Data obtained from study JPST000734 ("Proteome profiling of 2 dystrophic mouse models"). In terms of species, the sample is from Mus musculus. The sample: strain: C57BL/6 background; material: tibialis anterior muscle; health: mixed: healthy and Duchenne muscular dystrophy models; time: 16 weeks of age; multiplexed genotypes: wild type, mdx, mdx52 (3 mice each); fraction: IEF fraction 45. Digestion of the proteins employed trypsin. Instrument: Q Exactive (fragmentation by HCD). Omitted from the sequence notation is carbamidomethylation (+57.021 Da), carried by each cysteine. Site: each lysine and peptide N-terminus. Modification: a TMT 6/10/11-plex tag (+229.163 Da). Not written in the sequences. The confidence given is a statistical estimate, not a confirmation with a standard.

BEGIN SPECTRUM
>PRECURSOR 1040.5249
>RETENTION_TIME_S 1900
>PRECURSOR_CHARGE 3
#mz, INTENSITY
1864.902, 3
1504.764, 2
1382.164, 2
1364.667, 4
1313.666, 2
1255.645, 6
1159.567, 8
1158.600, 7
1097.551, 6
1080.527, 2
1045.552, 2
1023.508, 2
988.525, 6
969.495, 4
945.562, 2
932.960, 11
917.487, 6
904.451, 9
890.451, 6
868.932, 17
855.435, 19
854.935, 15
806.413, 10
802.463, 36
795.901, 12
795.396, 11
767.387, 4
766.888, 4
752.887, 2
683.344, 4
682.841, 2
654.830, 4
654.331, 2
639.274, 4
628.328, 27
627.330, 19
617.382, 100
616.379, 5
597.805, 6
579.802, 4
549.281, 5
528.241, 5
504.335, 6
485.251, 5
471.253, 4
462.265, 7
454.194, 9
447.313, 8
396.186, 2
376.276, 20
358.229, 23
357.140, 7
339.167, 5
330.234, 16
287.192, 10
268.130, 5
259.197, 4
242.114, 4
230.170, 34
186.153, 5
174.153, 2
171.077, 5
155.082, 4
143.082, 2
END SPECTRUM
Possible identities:
- GAPGDRGEAGPP[+15.9949]GPAGFAGPP[+15.9949]GADGQP[+15.9949]GAK (confidence 90%)
Mods: oxidation on P12, oxidation on P21 and oxidation on P27; Molecular formula: C128[13C]8H209N37[15N]2O45; Precursor mass error: +1.8 ppm; Explained intensity: 82%; Backbone bonds with an ion: 22 of 29; Measured neutral mass: 3118.553 Da
Identified fragments:
143.082 → int P[+15.9949]G-CO
155.082 → int PG
171.077 → int P[+15.9949]G
230.170 → cleaved tag
242.114 → int QP[+15.9949]
259.197 → a1
268.130 → int GPP[+15.9949]
287.192 → b1
330.234 → a2
339.167 → int AGPP[+15.9949]
357.140 → int P[+15.9949]GAD
358.229 → b2
376.276 → y1
396.186 → int P[+15.9949]GPAG
447.313 → y2
454.194 → int PP[+15.9949]GAD
485.251 → b8++
504.335 → y3
549.281 → b10++
579.802 → y10++
597.805 → b11++
617.382 → y4
627.330 → b5
628.328 → y11++
654.331 → b12++
682.841 → b13++
766.888 → b15++
767.387 → b15++ 13C
795.396 → b16++
795.901 → b16++ 13C
802.463 → y6
868.932 → b17++
904.451 → b18++
917.487 → y7
932.960 → b19++
969.495 → b8
988.525 → y8
1023.508 → b9-NH3
1045.552 → y9
1080.527 → b10-NH3
1097.551 → b10
1158.600 → y10
1255.645 → y11
1364.667 → b13
1864.902 → b19